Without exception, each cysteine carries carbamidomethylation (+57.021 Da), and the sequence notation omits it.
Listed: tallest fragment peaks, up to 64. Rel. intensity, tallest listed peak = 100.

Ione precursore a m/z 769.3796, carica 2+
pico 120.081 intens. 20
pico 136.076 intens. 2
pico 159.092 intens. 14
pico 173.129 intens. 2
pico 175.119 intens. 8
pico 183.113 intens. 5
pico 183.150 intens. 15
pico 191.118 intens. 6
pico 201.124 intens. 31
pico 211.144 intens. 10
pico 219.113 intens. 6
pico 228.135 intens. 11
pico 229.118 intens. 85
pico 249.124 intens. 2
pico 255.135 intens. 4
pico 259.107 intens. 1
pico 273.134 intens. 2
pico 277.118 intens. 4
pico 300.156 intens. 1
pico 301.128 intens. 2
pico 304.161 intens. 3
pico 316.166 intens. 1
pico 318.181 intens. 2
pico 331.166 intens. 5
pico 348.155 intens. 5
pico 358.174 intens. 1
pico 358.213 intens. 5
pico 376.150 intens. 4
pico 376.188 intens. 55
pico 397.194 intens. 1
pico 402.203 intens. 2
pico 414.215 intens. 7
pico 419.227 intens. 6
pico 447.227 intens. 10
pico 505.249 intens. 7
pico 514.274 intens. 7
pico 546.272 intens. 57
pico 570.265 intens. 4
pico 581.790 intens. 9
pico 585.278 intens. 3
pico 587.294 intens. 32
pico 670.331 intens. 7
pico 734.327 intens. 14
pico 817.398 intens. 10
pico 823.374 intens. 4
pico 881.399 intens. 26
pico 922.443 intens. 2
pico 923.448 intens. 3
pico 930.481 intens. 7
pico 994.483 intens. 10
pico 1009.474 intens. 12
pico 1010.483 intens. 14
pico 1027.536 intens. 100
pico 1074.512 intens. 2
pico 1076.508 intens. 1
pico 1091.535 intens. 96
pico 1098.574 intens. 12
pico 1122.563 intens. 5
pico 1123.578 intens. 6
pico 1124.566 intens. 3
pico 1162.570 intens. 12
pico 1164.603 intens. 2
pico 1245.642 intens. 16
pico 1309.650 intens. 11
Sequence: VEFAPLFM[Oxidation]PWER
Estimated probability: 99%
Other contenders: -
Elemental formula: C74H104N16O18S
Precursor mass error: +0.7 ppm
Matched intensity: 88%
Backbone bonds with an ion: 9 of 11
From protein: 2-acylglycerol O-acyltransferase 2 (MOGAT2, Q3SYC2)
Protein positions: 2-13
Species: Homo sapiens
Observed mass: 1536.745 Da
Residues the ladder does not order: V1-E2, P9-W10
Interpreted peaks:
m/z 120.081: imm(F)
m/z 159.092: imm(W)
m/z 175.119: y1
m/z 183.150: int PL-CO
m/z 191.118: int FA-CO
m/z 201.124: a2
m/z 211.144: int PL
m/z 219.113: int FA
m/z 229.118: b2
m/z 249.124: int EF-CO
m/z 259.107: int EF-H2O
m/z 277.118: int EF
m/z 304.161: y2
m/z 316.166: int FAP
m/z 348.155: int EFA
m/z 358.174: b3-H2O
m/z 358.213: int PLF
m/z 376.188: b3
m/z 419.227: a4
m/z 447.227: b4
m/z 505.249: int PLFM[Oxidation]
m/z 514.274: y8-CH4SO++
m/z 546.272: y8++
m/z 570.265: y4-NH3
m/z 581.790: y9++
m/z 587.294: y4
m/z 670.331: y5-CH4SO
m/z 734.327: y5
m/z 817.398: y6-CH4SO
m/z 881.399: y6
m/z 930.481: y7-CH4SO
m/z 994.483: y7
m/z 1027.536: y8-CH4SO
m/z 1074.512: y8-NH3
m/z 1091.535: y8
m/z 1098.574: y9-CH4SO
m/z 1162.570: y9
m/z 1245.642: y10-CH4SO
m/z 1309.650: y10

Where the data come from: Biological source: Homo sapiens. Digested with trypsin. The experiment used HCD for fragmentation.